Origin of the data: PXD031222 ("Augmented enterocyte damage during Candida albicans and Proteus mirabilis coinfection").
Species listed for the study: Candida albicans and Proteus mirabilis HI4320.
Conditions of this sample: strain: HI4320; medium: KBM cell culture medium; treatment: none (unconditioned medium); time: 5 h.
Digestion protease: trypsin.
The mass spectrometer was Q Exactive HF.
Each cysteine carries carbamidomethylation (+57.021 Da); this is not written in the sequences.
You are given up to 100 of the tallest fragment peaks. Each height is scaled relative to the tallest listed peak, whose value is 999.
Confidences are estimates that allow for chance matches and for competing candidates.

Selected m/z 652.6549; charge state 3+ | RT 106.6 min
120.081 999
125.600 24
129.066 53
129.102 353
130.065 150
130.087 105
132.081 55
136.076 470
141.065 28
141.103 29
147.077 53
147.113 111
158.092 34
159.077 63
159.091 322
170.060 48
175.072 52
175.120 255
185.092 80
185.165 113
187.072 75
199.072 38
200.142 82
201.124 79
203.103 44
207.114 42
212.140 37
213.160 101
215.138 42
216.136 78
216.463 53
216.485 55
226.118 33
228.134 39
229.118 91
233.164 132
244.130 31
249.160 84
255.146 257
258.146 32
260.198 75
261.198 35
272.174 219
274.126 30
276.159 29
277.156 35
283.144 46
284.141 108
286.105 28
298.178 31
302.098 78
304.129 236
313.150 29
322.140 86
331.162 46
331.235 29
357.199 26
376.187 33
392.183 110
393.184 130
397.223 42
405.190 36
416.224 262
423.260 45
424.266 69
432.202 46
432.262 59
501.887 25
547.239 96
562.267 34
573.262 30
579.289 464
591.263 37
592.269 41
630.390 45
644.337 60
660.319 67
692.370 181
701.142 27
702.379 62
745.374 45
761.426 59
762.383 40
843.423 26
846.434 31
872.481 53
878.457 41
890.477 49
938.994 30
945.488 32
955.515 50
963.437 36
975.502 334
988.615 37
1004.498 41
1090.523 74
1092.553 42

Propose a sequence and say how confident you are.
SSFIDTSKDPWLYGSPR (0.99)

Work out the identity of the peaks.
120.081 → imm. F
136.076 → imm. Y
147.077 → a2
158.092 → y1-NH3
159.091 → imm. W
175.072 → b2
175.120 → y1
185.092 → internal SP
201.124 → internal ID-CO
216.136 → internal SK
229.118 → internal ID
244.130 → internal KD
249.160 → internal LY-CO
255.146 → y2-NH3
272.174 → y2
277.156 → internal LY
284.141 → internal PW
304.129 → b3-H2O
313.150 → internal SKD-H2O
322.140 → b3
331.162 → internal SKD
376.187 → internal FID
397.223 → internal PWL
416.224 → y4
562.267 → y5-NH3
579.289 → y5
644.337 → y11-H2O^2
692.370 → y6
878.457 → y7
963.437 → b9-H2O
975.502 → y8
1090.523 → y9

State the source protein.
Efflux pump membrane transporter (acrB, B4EU69, Proteus mirabilis), residues 801 to 817.

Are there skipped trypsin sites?
Yes; the enzyme missed 1, after K8.

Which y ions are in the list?
y1, y2, y4, y5, y6, y7, y8 and y9.